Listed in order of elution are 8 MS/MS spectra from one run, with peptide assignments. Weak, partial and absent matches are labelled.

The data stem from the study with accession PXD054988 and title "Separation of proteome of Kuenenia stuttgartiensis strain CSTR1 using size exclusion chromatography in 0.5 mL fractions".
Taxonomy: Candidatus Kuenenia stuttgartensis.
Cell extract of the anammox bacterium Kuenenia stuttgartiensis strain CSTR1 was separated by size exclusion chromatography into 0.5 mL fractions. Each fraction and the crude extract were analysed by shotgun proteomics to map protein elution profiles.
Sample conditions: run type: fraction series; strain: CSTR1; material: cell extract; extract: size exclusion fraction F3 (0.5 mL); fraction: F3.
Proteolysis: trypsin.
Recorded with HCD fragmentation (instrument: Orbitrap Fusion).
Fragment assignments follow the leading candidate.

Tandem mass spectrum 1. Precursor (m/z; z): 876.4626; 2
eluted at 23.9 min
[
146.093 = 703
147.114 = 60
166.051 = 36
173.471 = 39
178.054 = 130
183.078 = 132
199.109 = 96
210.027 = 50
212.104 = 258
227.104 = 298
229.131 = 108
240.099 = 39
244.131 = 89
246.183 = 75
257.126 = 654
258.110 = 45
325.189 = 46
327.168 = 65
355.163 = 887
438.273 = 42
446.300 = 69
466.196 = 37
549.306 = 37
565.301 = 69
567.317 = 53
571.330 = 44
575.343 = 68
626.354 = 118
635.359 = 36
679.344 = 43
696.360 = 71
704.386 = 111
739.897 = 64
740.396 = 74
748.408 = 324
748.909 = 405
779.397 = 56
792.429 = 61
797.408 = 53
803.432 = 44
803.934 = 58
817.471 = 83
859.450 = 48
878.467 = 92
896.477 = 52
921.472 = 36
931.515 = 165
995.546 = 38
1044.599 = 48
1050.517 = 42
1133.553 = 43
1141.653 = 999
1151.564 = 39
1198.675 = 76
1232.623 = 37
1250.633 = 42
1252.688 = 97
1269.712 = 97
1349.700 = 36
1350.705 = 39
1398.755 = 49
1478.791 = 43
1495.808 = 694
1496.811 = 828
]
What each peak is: 147.11 (y1 +K) | 246.18 (y2 +V) | 446.30 (y4 +TV) | 575.34 (y5 +E) | 704.39 (y6 +E) | 817.47 (y7 +L) | 931.52 (y8 +N) | 1044.60 (y9 +I) | 1141.65 (y10 +P) | 571.33 (y10(2+)) | 1269.71 (y11 +Q) | 635.36 (y11(2+)) | 1398.76 (y12 +E) | 1495.81 (y13 +P) | 748.41 (y13(2+)) | 257.13 (b2 +[Carbamidomethyl]-AQ) | 1252.69 (y11-17) | 626.35 (y11-18(2+)) | 1478.79 (y13-17) | 739.90 (y13-17(2+)) | 803.43 (y14-18(2+)) | 240.10 (b2-17) | 466.20 (b4-17) | 229.13 (a2) | 199.11 (int(PE-28)) | 227.10 (int(PE)) | 258.11 (int(EQ)) | 325.19 (int(PIN)) | 355.16 (int(QPE)) | 438.27 (int(PINL)) | 565.30 (int(PEQPI)) | 567.32 (int(PINLE)) | 679.34 (int(PEQPIN)) | 696.36 (int(PINLEE)) | 740.40 (y13-17(2+) 13C) | 748.91 (y13(2+) 13C) | 803.93 (y14-18(2+) 13C) | 1496.81 (y13 13C)
Suggested sequence: [Carbamidomethyl]-AQPEQPINLEETVVK (confidence 50%)

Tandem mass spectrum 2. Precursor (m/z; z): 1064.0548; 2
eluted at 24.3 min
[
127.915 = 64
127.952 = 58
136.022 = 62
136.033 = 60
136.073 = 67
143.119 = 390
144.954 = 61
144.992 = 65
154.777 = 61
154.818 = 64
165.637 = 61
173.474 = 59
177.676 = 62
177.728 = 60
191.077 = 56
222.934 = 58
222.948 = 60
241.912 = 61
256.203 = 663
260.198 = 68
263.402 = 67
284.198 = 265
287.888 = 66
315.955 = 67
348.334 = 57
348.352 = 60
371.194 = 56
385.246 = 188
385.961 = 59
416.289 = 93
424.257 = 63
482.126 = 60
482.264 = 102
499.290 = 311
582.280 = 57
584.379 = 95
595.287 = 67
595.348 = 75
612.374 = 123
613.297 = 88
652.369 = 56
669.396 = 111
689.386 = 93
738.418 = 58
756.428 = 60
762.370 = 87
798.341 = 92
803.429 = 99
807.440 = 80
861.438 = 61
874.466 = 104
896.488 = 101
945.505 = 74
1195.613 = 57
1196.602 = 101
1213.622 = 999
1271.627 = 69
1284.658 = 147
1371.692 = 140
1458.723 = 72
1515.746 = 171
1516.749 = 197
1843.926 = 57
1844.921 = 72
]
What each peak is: 260.20 (y2 +LK) | 416.29 (y4 +GV) | 689.39 (y7 +GTD) | 803.43 (y8 +N) | 874.47 (y9 +A) | 945.51 (y10 +A) | 1213.62 (y13 +PGN) | 1284.66 (y14 +A) | 1371.69 (y15 +S) | 1458.72 (y16 +S) | 1515.75 (y17 +G) | 1843.93 (y21) | 284.20 (b2 +[Carbamidomethyl]-LI) | 385.25 (b3 +T) | 499.29 (b5 +GG) | 612.37 (b6 +L) | 669.40 (b7 +G) | 756.43 (b8 +S) | 1195.61 (y13-18) | 1196.60 (y13-17) | 424.26 (b4-18) | 738.42 (b8-18) | 896.49 (b10-18) | 143.12 (a1) | 256.20 (a2) | 584.38 (a6) | 1516.75 (y17 13C) | 1844.92 (y21 13C)
Suggested sequence: [Carbamidomethyl]-LITGGLGSSAPGNAANGTDGVLK (confidence 65%)

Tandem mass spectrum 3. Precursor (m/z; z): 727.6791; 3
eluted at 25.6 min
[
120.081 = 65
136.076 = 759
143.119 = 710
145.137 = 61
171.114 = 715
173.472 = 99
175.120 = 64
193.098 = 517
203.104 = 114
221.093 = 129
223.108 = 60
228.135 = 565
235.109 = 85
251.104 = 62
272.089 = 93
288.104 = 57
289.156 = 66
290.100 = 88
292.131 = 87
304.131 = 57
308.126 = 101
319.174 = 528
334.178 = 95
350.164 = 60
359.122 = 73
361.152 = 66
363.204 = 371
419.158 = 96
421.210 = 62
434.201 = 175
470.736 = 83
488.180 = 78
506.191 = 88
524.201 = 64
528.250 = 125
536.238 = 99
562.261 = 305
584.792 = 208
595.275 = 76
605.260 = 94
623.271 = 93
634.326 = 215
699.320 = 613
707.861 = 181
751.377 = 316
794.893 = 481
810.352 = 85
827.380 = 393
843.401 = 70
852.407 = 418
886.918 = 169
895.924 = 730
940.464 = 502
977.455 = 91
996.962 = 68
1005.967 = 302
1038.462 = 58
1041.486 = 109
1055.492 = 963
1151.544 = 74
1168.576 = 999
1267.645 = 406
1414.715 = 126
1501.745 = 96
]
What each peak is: 175.12 (y1 +R) | 319.17 (y3 +GS) | 434.20 (y4 +D) | 562.26 (y5 +Q) | 699.32 (y6 +H) | 350.16 (y6(2+)) | 827.38 (y7 +Q) | 940.46 (y8 +L) | 470.74 (y8(2+)) | 1055.49 (y9 +D) | 528.25 (y9(2+)) | 1168.58 (y10 +I) | 584.79 (y10(2+)) | 1267.65 (y11 +V) | 634.33 (y11(2+)) | 1414.72 (y12 +F) | 707.86 (y12(2+)) | 1501.75 (y13 +S) | 751.38 (y13(2+)) | 794.89 (y14(2+) +S) | 852.41 (y15(2+) +N[Deamidated]) | 895.92 (y16(2+) +S) | 977.46 (y17(2+) +Y) | 1005.97 (y18(2+) +G) | 1041.49 (y19(2+) +A) | 171.11 (b2 +VA) | 228.14 (b3 +G) | 810.35 (y7-17) | 1038.46 (y9-17) | 1151.54 (y10-17) | 843.40 (y15-18(2+)) | 886.92 (y16-18(2+)) | 996.96 (y18-18(2+)) | 143.12 (a2) | 193.10 (int(GY-28)) | 221.09 (int(GY)) | 223.11 (int(YS-28)) | 235.11 (int(SF)) | 251.10 (int(YS)) | 272.09 (int(SN[Deamidated]S-18)) | 290.10 (int(SN[Deamidated]S)) | 292.13 (int(AGY)) | 308.13 (int(GYS)) | 334.18 (int(SFV)) | 421.21 (int(SSFV)) | 120.08 (imm(F)) | 136.08 (imm(Y))
Suggested sequence: VAGYSN[Deamidated]SSFVIDLQHQDGSR (confidence 99%)
Calculated mass: 2180.0134 Da
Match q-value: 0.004
Source protein: S-layer protein (KsCSTR_09970, A0A6G7GLF5)
Organism: Kuenenia stuttgartiensis

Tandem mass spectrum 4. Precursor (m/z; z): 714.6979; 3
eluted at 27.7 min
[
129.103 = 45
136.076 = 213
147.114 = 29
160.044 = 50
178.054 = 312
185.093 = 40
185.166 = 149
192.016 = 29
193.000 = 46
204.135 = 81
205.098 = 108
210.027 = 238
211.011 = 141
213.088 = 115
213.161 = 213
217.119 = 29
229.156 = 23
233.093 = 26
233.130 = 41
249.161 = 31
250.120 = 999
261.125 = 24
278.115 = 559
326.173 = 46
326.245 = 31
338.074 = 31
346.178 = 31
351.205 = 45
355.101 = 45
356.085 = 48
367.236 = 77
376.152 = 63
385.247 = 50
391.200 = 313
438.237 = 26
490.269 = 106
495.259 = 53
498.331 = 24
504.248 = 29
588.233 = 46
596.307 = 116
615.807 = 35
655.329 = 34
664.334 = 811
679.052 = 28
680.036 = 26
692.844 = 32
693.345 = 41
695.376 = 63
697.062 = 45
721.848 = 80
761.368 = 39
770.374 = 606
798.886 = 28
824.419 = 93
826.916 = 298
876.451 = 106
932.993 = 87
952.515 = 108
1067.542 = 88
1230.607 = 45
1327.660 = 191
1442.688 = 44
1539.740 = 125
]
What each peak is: 147.11 (y1 +K) | 204.14 (y2 +G) | 351.21 (y3 +F) | 438.24 (y4 +S) | 495.26 (y5 +G) | 596.31 (y6 +T) | 695.38 (y7 +V) | 824.42 (y8 +E) | 952.52 (y9 +K) | 1067.54 (y10 +D) | 1230.61 (y11 +Y) | 615.81 (y11(2+)) | 1327.66 (y12 +P) | 664.33 (y12(2+)) | 1442.69 (y13 +D) | 721.85 (y13(2+)) | 1539.74 (y14 +P) | 770.37 (y14(2+)) | 826.92 (y15(2+) +L) | 876.45 (y16(2+) +V) | 932.99 (y17(2+) +I) | 278.12 (b2 +[Carbamidomethyl]-GY) | 391.20 (b3 +I) | 490.27 (b4 +V) | 129.10 (y1-18) | 655.33 (y12-18(2+)) | 761.37 (y14-18(2+)) | 250.12 (a2) | 185.09 (int(PD-28)) | 185.17 (int(IV-28)) | 205.10 (int(FG)) | 213.09 (int(PD)) | 213.16 (int(IV)) | 233.13 (int(PY-28)) | 261.13 (int(PY)) | 326.17 (int(LPD)) | 326.25 (int(IVL)) | 376.15 (int(DPY)) | 504.25 (int(PYDK)) | 588.23 (int(PDPYD)) | 136.08 (imm(Y))
Suggested sequence: [Carbamidomethyl]-GYIVLPDPYDKEVTGSFGK (confidence 70%)

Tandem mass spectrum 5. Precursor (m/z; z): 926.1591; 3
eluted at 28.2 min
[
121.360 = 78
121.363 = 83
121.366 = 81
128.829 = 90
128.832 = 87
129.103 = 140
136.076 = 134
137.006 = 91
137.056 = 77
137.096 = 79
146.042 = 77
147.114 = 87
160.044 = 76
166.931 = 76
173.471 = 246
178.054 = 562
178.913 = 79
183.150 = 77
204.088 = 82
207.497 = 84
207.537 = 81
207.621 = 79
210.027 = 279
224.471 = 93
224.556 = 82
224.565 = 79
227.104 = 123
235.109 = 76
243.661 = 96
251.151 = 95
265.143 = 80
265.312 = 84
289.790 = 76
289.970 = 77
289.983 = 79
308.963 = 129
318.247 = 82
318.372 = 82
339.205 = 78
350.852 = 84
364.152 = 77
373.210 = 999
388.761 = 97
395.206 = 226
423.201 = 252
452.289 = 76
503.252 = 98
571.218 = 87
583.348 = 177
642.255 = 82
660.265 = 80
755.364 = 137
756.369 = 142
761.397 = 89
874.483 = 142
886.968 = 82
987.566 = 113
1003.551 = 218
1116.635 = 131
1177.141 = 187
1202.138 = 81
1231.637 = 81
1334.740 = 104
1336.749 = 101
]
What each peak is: 147.11 (y1 +K) | 373.21 (y3 +PE) | 583.35 (y5 +PI) | 1003.55 (y9) | 1116.64 (y10 +I) | 1177.14 (y21(2+)) | 423.20 (b4) | 761.40 (b7 +PQI) | 874.48 (b8 +I) | 987.57 (b9 +I) | 1231.64 (b11 +ED) | 886.97 (b16(2+)) | 1202.14 (b22(2+)) | 129.10 (y1-18) | 395.21 (a4) | 339.21 (int(PQI)) | 452.29 (int(PQII)) | 136.08 (imm(Y))
Suggested sequence: GDLHPQIIIEDENGKISGLYPIPEK isolated at M+1 (confidence 90%)
Calculated mass: 2774.4491 Da
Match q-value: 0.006
Source protein: DNA-directed RNA polymerase subunit beta' (rpoC, Q1Q127)
Organism: Kuenenia stuttgartiensis

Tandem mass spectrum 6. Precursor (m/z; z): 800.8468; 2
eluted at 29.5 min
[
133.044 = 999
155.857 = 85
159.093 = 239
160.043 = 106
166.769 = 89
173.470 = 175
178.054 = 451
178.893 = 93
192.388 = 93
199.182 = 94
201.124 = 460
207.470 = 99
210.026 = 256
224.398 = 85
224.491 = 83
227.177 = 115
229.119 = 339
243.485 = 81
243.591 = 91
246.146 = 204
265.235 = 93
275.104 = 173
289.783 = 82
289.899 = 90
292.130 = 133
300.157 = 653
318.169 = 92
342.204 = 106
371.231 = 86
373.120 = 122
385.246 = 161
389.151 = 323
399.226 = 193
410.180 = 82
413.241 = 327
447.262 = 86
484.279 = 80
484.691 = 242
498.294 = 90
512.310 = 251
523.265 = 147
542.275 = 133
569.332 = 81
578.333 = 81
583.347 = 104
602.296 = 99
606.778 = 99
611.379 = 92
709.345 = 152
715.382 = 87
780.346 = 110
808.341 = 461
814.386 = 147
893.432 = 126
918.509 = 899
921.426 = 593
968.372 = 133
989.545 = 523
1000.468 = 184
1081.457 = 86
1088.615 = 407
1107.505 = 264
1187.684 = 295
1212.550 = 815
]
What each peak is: 292.13 (y2 +WS) | 542.28 (y4 +HI) | 814.39 (y7 +SGQ) | 1000.47 (y8 +W) | 1212.55 (y10 +PD) | 606.78 (y10(2+)) | 229.12 (b2 +DL) | 389.15 (b3 +C[Carbamidomethyl]) | 709.35 (y6-18) | 201.12 (a2) | 373.12 (int(C[Carbamidomethyl]PD)) | 410.18 (int(SGQH)) | 133.04 (imm(C(cam))) | 159.09 (imm(W))
Suggested sequence: DLC[Carbamidomethyl]PDWSGQHIWS (confidence 99%)
Calculated mass: 1599.6776 Da
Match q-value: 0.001

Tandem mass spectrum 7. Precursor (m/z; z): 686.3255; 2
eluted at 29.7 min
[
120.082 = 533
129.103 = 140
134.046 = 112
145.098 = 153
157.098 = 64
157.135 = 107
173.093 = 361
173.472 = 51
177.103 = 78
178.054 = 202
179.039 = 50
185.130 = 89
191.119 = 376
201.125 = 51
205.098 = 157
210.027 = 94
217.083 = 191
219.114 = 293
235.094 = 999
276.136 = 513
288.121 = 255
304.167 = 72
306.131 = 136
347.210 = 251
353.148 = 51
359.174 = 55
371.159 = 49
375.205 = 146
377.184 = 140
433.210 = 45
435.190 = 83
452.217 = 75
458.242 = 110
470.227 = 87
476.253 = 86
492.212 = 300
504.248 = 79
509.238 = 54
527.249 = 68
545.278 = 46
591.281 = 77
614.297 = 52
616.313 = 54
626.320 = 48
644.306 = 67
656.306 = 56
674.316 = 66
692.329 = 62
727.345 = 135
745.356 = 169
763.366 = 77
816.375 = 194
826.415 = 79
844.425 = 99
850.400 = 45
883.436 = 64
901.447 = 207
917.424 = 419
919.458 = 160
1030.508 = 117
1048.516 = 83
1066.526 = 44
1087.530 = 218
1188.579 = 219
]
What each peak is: 134.05 (y1 +D) | 235.09 (y2 +T) | 306.13 (y3 +A) | 219.11 (b2 +AF) | 276.14 (b3 +G) | 375.21 (b4 +V) | 504.25 (b5 +E) | 763.37 (b8 +GTT) | 919.46 (b10 +VG) | 1066.53 (b11 +F) | 217.08 (y2-18) | 288.12 (y3-18) | 435.19 (y4-18) | 492.21 (y5-18) | 591.28 (y6-18) | 692.33 (y7-18) | 850.40 (y9-18) | 644.31 (b7-18) | 745.36 (b8-18) | 844.43 (b9-18) | 901.45 (b10-18) | 1048.52 (b11-18) | 191.12 (a2) | 347.21 (a4) | 476.25 (a5) | 129.10 (int(GV-28)) | 145.10 (int(AT-28)) | 157.10 (int(GV)) | 173.09 (int(AT)) | 177.10 (int(FG-28)) | 201.13 (int(TV)) | 205.10 (int(FG)) | 304.17 (int(FGV)) | 377.18 (int(GFAT)) | 433.21 (int(FGVE)) | 120.08 (imm(F))
Suggested sequence: AFGVEGTTVGFATD (confidence 99%)
Calculated mass: 1370.6354 Da
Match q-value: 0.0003

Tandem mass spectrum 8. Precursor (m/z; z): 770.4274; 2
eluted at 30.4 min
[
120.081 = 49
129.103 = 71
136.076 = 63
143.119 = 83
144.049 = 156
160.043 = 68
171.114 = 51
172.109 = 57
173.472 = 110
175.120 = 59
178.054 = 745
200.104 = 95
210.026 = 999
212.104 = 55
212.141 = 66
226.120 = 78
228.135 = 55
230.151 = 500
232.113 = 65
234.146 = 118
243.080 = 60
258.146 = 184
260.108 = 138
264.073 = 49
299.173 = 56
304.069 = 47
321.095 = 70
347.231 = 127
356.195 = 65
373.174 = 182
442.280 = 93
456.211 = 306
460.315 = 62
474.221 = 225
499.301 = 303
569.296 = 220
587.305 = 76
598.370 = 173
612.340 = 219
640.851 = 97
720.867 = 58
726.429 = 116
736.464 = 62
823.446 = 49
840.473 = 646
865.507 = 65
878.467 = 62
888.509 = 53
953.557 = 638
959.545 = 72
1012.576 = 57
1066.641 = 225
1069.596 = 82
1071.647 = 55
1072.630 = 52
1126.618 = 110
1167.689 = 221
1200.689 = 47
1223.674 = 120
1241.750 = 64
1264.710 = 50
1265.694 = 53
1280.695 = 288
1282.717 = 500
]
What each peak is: 175.12 (y1 +R) | 442.28 (y4 +GPL) | 499.30 (y5 +G) | 598.37 (y6 +V) | 726.43 (y7 +Q) | 840.47 (y8 +N) | 953.56 (y9 +I) | 1066.64 (y10 +L) | 1167.69 (y11 +T) | 1282.72 (y12 +D) | 258.15 (b2 +[Carbamidomethyl]-SL) | 373.17 (b3 +D) | 474.22 (b4 +T) | 587.31 (b5 +L) | 823.45 (y8-17) | 1264.71 (y12-18) | 1265.69 (y12-17) | 456.21 (b4-18) | 569.30 (b5-18) | 230.15 (a2) | 212.10 (int(GGP)) | 228.14 (int(IN)) | 356.20 (int(INQ))
Suggested sequence: [Carbamidomethyl]-SLDTLINQVGGPLR (confidence 40%)